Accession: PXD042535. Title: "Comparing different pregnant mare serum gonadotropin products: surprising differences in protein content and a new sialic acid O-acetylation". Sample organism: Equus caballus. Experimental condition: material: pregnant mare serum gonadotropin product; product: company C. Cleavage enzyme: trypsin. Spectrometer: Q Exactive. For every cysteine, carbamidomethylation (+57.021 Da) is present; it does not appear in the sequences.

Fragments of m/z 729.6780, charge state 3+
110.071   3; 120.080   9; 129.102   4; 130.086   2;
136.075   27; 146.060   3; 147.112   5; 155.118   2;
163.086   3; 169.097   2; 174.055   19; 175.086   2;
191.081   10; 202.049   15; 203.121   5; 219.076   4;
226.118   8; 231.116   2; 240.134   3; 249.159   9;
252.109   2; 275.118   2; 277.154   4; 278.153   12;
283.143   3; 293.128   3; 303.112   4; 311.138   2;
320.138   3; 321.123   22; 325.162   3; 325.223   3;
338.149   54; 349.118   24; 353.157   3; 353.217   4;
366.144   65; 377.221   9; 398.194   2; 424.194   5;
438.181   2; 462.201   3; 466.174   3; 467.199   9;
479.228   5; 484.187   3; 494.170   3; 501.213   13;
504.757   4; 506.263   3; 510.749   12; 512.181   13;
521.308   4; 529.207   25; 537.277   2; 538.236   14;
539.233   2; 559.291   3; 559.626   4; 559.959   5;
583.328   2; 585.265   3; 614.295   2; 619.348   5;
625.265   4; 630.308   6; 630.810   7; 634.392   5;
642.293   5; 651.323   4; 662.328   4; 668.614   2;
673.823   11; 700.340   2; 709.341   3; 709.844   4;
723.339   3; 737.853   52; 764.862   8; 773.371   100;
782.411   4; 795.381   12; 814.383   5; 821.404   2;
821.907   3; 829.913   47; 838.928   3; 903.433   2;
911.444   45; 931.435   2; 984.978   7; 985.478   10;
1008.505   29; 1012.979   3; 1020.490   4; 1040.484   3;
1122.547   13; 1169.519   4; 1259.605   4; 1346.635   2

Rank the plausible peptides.
W[Dioxidation]FYIAGASHNPEYLEVMK
Probability correct: 0.90
Next best: none found

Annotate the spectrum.
773.37 [y(14)++] | 366.14 [b(2)+] | 338.15 [a(2)+] | 737.85 [y(13)++] | 829.91 [y(15)++] | 1008.51 [y(8)+] | 136.08 [Y immonium] | 529.21 [b(3)+] | 501.21 [a(3)+] | 1122.55 [y(9)+] | 278.15 [y(2)+] | 673.82 [y(11)++] | 985.48 [y(17)++ M+1] | 191.08 [a(1)+] | 120.08 [F immonium] | 249.16 [internal YI-CO] | 377.22 [y(3)+] | 764.86 [y(14)-NH3++] | 984.98 [y(17)++] | 630.81 [y(10)++ M+1] | 630.31 [y(10)++] | 642.29 [b(4)+] | 203.12 [internal VM-CO] | 619.35 [y(5)+] | 147.11 [y(1)+] | 504.76 [y(8)++] | 277.15 [internal YI] | 709.84 [y(12)++ M+1] | 782.41 [y(6)+] | 1259.61 [y(10)+] | 129.10 [y(1)-H2O+] | 821.91 [y(15)-NH3++ M+1] | 709.34 [y(12)++] | 506.26 [y(4)+] | 110.07 [H immonium] | 353.16 [internal GASH] | 283.14 [internal FY-CO] | 700.34 [y(12)-H2O++] | 231.12 [internal VM] | 311.14 [internal FY] | 614.30 [a(4)+] | 1346.64 [y(11)+] | 821.40 [y(15)-NH3++] | 130.09 [y(1)-NH3+] | 252.11 [internal HN]

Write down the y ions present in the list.
y1, y2, y3, y4, y5, y6, y8, y9, y10, y11, y12, y13, y14, y15 and y17.

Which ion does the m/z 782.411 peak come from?
You are looking at y(6)+ at m/z 782.411, which corresponds to the last 6 residues (YLEVMK), charge 1+.

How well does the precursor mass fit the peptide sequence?
With a calculated m/z of 729.6787, the error comes to -1.0 ppm.

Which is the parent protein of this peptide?
Lipocalin/cytosolic fatty-acid binding domain-containing protein (LOC100050100, A0A9L0RPN5), residues 43 to 60.